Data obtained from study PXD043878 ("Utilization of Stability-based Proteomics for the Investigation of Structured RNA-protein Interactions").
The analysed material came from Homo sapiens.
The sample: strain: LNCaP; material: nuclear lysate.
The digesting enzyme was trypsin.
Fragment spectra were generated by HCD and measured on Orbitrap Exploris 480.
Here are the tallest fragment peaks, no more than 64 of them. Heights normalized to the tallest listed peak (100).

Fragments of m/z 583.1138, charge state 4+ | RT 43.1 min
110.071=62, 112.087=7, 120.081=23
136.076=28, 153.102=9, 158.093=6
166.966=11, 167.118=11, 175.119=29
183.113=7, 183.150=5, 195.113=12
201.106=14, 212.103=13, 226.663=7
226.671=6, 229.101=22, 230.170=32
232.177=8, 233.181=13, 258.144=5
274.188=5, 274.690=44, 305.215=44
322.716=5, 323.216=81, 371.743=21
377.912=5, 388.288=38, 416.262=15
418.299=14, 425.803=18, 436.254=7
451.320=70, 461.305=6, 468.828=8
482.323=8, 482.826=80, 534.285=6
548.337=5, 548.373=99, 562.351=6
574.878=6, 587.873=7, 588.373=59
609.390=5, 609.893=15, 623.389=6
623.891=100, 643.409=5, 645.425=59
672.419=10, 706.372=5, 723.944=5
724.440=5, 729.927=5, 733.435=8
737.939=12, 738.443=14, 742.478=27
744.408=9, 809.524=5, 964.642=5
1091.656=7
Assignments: y1 (451.320); y2 (548.373); y2 2+ (274.690); y3 (645.425); y3 2+ (323.216); y4 (742.478); y4 2+ (371.743); b1 (418.299); b2 2+ (425.803); b3 (964.642); b3 2+ (482.826); b5 2+ (588.373); b6 2+ (623.891); b7 2+ (672.419); b8 2+ (737.939); int PP-CO (167.118); int PP (195.113); int PM-CO (201.106); int NP (212.103); int PM (229.101); intact tag (305.215); b8 2+ isotope (738.443)
Matches:
1. (tmtpro)-LK(tmtpro)NPNAPMLPPPK(tmtpro) | 99%
Modified residues: a TMTpro tag on the N-terminus, a TMTpro tag on K2 and a TMTpro tag on K13 | Chemical formula: C89[13C]21H184N20[15N]6O25S | Theoretical neutral mass: 2328.4173 Da | Matched intensity: 64% | Protein match: U2 snRNP-associated SURP motif-containing protein (U2SURP, O15042) | Position in protein: 391-403 | Residues the ladder does not order: P4-N5